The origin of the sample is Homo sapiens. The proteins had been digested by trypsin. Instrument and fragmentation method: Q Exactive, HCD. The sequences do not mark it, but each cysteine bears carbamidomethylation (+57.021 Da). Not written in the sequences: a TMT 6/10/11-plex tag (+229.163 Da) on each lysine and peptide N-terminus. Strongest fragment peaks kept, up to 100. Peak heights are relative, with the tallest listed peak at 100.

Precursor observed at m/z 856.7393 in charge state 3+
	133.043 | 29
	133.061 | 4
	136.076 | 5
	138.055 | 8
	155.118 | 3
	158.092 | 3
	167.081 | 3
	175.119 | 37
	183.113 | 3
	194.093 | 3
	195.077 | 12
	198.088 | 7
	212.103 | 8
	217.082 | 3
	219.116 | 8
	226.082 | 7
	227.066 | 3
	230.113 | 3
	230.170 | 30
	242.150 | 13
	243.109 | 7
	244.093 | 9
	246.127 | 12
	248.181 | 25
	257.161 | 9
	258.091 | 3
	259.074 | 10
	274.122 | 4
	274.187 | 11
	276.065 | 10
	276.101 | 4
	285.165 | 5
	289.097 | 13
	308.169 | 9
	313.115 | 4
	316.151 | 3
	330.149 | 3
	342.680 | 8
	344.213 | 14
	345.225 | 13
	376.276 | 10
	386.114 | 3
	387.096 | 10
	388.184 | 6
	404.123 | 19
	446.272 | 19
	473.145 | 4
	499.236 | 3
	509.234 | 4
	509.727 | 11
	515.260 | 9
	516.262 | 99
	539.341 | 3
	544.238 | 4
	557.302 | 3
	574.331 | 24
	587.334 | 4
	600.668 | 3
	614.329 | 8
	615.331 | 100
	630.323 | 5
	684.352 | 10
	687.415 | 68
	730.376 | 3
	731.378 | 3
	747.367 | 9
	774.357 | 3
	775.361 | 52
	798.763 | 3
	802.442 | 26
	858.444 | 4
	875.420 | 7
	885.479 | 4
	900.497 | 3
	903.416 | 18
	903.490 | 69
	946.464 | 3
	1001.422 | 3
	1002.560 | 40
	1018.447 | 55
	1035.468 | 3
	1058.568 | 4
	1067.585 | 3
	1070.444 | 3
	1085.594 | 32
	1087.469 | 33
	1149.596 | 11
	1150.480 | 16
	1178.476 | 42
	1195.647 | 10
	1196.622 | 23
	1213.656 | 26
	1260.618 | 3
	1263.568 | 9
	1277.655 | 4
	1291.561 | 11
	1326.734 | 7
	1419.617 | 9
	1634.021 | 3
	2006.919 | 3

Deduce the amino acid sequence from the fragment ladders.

The precursor ion (m/z 856.7393, charge 3+) has a neutral mass of 2567.196 Da.

From the C-terminus, the y series, with water plus one proton (19.018) as its origin:
y1 175.119: +156.101 = R
y2 274.187: +99.068 = V
y3 345.225: +71.038 = A
y4 446.272: +101.047 = T
y5 574.331: +128.059 = Q
y6 687.415: +113.084 = L/I
y7 802.442: +115.027 = D
y8 903.490: +101.048 = T
y9 1002.560: +99.070 = V
y10 1149.596: +147.036 = M(+15.99)
y11 1277.655: +128.059 = Q
Spacing between the final y ion and MH+: 1290.55 = an unassigned stretch

Starting from a proton (1.007), the b series reads from the N-terminus:
b1 344.213: +343.206 = N with the terminal +229.16
b3 516.262: +172.049 = possibly D + G (order not shown)
b4 615.331: +99.069 = V
b5 775.361: +160.030 = C(+57.02)
b6 903.416: +128.055 = Q
b7 1018.447: +115.031 = D
b8 1178.476: +160.029 = C(+57.02)
b9 1291.561: +113.085 = L/I
b10 1419.617: +128.056 = Q

Together the steps give N<172.049>VCQDCLQM[+15.9949]VTDLQTAVR, with each open stretch written as its mass. L = Leu or Ile.

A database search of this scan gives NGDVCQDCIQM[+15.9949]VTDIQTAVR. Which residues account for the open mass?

GD weighs 172.048, for the gap of 172.049.
Whole peptide: calculated 2567.198 Da, measured 2567.196.

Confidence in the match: 99%
Ion assignments: 133.043 [imm C(cam)], 158.092 [y1-NH3+], 175.119 [y1+], 212.103 [internal QT-H2O], 217.082 [internal TD], 230.113 [internal QT], 230.170 [tag ion], 242.150 [internal IQ], 244.093 [internal QD], 246.127 [internal CI-CO], 257.161 [y2-NH3+], 274.122 [internal CI], 274.187 [y2+], 276.065 [internal DC], 276.101 [internal QM[+15.9949]], 289.097 [internal CQ], 316.151 [internal VTD], 344.213 [b1+], 345.225 [y3+], 404.123 [internal CQD], 446.272 [y4+], 499.236 [b3-NH3+], 516.262 [b3+], 557.302 [y5-NH3+], 574.331 [y5+], 587.334 [a4+], 615.331 [b4+], 630.323 [y11-H2O++], 687.415 [y6+], 747.367 [a5+], 775.361 [b5+], 802.442 [y7+], 875.420 [a6+], 885.479 [y8-H2O+], 903.416 [b6+], 903.490 [y8+], 1001.422 [b7-NH3+], 1002.560 [y9+], 1018.447 [b7+], 1085.594 [y10-CH4SO+], 1149.596 [y10+], 1150.480 [a8+], 1178.476 [b8+], 1213.656 [y11-CH4SO+], 1260.618 [y11-NH3+], 1263.568 [a9+], 1277.655 [y11+], 1291.561 [b9+], 1326.734 [y12-CH4SO+], 1419.617 [b10+]